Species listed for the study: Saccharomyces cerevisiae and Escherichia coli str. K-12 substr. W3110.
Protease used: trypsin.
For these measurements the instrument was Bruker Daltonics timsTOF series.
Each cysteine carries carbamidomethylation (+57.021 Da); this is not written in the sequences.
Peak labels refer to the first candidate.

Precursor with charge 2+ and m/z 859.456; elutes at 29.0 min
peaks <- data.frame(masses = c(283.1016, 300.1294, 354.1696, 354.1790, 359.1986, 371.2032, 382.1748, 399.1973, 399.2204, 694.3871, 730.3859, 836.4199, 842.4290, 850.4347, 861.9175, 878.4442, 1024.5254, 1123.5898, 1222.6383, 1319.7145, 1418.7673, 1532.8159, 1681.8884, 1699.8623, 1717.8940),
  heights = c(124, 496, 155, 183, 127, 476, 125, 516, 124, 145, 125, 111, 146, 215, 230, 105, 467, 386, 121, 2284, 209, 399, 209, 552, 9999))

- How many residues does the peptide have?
  It has 15 residues.

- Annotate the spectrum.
  359.1986	y3
730.3859	y6
1024.5254	y8
1123.5898	y9
1222.6383	y10
1319.7145	y11
1418.7673	y12
1532.8159	y13
300.1294	b3
399.1973	b4
694.3871	b7
283.1016	b3-NH3
382.1748	b4-NH3
371.2032	a4
850.4347	parent-H2O 2+
1717.8940	parent

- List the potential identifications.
  GQNVPVVFFNKEPSR, secure, 99%

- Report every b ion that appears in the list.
  b3, b4 and b7.

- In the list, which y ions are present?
  y3, y6, y8, y9, y10, y11, y12 and y13.